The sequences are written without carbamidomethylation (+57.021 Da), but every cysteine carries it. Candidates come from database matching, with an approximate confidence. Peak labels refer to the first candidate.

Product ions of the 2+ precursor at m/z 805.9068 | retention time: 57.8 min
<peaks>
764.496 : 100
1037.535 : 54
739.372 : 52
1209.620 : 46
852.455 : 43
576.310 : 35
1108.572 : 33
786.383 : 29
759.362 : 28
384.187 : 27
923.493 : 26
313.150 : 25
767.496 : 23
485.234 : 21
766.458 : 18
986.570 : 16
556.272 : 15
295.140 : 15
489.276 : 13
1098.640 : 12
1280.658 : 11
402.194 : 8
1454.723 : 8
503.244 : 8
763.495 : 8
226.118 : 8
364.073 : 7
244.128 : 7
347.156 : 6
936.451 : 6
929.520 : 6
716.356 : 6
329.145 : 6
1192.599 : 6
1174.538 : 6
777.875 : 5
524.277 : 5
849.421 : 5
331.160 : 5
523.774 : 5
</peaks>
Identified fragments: 489.276 [y(4)]; 576.310 [y(5) +S]; 739.372 [y(6) +Y]; 852.455 [y(7) +L]; 923.493 [y(8) +A]; 1037.535 [y(9) +N]; 1108.572 [y(10) +A]; 1209.620 [y(11) +T]; 1280.658 [y(12) +A]; 1454.723 [y(14) +SS]; 244.128 [b(2) +[Carbamyl]-LS]; 331.160 [b(3) +S]; 402.194 [b(4) +A]; 503.244 [b(5) +T]; 759.362 [b(8) +ANA]; 1192.599 [y(11)-NH3]; 226.118 [b(2)-H2O]; 313.150 [b(3)-H2O]; 384.187 [b(4)-H2O]; 485.234 [b(5)-H2O]; 556.272 [b(6)-H2O]; 347.156 [SSAT internal]
Top hit: [Carbamyl]-LSSATANALYSSNLR (confidence 99%)
Mods: carbamylation on the N-terminus | Formula: C67H111N21O25 | Calculated monoisotopic mass: 1609.8060 Da | Error: -4.3 ppm | Intensity explained: 63% | Backbone bonds with an ion: 11 of 14 | Precursor neutral mass: 1609.799 Da | Order not shown by the fragments: S12-R15

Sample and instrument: Sample source (organism): Homo sapiens. Sample details: strain: BT-474; material: cultured breast cancer cells; extract: full proteome, hydrophilic strong anion exchange fractionation; fraction: 2. The sample was digested using trypsin. Acquired with HCD fragmentation.